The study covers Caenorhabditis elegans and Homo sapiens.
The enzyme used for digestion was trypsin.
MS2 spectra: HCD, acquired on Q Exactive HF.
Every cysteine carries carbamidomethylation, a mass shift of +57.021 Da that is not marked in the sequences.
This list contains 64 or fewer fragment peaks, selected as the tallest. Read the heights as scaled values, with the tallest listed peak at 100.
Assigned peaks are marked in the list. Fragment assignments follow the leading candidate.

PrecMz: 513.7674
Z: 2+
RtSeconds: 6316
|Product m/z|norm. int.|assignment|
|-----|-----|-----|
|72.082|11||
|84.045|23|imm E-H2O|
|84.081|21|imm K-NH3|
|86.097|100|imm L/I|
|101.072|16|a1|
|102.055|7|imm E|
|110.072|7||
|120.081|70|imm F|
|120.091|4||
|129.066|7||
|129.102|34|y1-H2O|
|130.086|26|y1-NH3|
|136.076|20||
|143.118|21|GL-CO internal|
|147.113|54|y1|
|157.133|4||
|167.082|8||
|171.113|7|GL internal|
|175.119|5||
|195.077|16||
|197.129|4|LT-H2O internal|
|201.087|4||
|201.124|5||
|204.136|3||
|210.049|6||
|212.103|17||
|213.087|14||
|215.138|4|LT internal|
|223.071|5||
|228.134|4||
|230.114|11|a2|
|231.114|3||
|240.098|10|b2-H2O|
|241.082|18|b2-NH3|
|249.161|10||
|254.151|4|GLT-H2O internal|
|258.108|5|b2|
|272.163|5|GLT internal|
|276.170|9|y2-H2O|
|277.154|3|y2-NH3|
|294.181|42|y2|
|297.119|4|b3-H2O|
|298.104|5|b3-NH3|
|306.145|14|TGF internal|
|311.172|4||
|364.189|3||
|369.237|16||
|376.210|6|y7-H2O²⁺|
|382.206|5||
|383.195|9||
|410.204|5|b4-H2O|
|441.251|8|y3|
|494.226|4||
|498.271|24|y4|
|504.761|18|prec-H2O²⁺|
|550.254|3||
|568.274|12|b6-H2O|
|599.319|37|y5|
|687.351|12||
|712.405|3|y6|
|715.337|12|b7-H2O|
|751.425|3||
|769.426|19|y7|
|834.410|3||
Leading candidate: QEGLTGFFK (confidence 99%)
Chemical formula: C48H71N11O14
Calculated monoisotopic mass: 1025.5182 Da
Error: +2.0 ppm
Bond coverage: 7 of 8
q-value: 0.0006
Observed mass: 1025.520 Da
Residues whose order the peaks leave open: Q1-E2